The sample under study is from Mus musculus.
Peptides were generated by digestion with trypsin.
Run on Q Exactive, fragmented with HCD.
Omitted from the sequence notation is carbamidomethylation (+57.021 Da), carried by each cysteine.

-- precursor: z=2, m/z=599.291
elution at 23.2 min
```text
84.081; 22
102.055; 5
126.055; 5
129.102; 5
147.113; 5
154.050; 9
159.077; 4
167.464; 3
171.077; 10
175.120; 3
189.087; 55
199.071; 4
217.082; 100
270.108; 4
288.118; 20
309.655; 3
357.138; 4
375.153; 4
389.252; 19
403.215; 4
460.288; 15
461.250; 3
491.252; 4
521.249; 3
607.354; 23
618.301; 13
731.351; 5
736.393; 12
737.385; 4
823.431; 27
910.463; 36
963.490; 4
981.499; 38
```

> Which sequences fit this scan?
* SEASSEFAK(+114.04)K (confidence 99%)

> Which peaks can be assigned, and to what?
imm K-NH3 = 84.08, imm E = 102.06, y1-H2O+ = 129.10, y1+ = 147.11, int(AS) = 159.08, a2+ = 189.09, b2-H2O+ = 199.07, b2+ = 217.08, b3-H2O+ = 270.11, b3+ = 288.12, b4-H2O+ = 357.14, b4+ = 375.15, y2+ = 389.25, y6-H2O++ = 403.22, y3+ = 460.29, int(FAK(+114.04)) = 461.25, y8++ = 491.25, y4+ = 607.35, y5+ = 736.39, y6+ = 823.43, y7+ = 910.46, y8-H2O+ = 963.49, y8+ = 981.50